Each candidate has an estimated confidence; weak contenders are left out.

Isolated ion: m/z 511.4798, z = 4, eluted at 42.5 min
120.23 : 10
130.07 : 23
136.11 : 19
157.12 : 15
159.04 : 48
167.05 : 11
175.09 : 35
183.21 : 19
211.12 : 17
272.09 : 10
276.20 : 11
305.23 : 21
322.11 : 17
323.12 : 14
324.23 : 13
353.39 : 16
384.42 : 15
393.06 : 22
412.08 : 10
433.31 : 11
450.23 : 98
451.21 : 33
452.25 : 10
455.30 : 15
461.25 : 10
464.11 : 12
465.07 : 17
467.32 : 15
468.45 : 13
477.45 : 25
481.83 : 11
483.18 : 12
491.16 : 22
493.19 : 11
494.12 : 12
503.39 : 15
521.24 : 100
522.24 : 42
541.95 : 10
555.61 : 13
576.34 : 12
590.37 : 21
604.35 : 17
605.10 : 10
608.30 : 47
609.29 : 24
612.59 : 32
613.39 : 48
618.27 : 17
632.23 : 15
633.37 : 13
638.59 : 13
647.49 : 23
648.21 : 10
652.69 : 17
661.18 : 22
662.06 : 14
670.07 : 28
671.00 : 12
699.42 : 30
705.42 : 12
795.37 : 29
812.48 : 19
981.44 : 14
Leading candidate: GNWHHYWENNPSAGAFR 0.99
Modifications: none
Calculated mass: 2041.8932 Da
Bond coverage: 12 of 16
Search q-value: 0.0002
Precursor neutral mass: 2041.890 Da
Order not fixed by the main ion series: G1-H5
Labelled peaks:
175.09: y1 +R
322.11: y2 +F
393.06: y3 +A
450.23: y4 +G
521.24: y5 +A
608.30: y6 +S
705.42: y7 +P
353.39: y7^2+
467.32: y9^2+ +NN
632.23: b5
795.37: b6 +Y
981.44: b7 +W
491.16: b7^2+
555.61: b8^2+ +E
612.59: b9^2+ +N
670.07: b10^2+ +N
157.12: y1-H2O
136.11: Y immonium
159.04: W immonium
451.21: y4 isotope
522.24: y5 isotope
609.29: y6 isotope

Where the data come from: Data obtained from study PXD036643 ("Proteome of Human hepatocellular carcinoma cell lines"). Sample from Homo sapiens. Recorded for this sample: run type: fraction series; strain: HCCLM3; material: cultured cells; health: hepatocellular carcinoma; medium: DMEM with 10% fetal bovine serum; extract: whole-cell lysate tryptic peptides, high-pH reversed-phase fractionated; fraction: 6. Proteins were digested with trypsin. Spectra were recorded on Q Exactive HF using HCD fragmentation. MS2 resolution: low (0.5 m/z tolerance).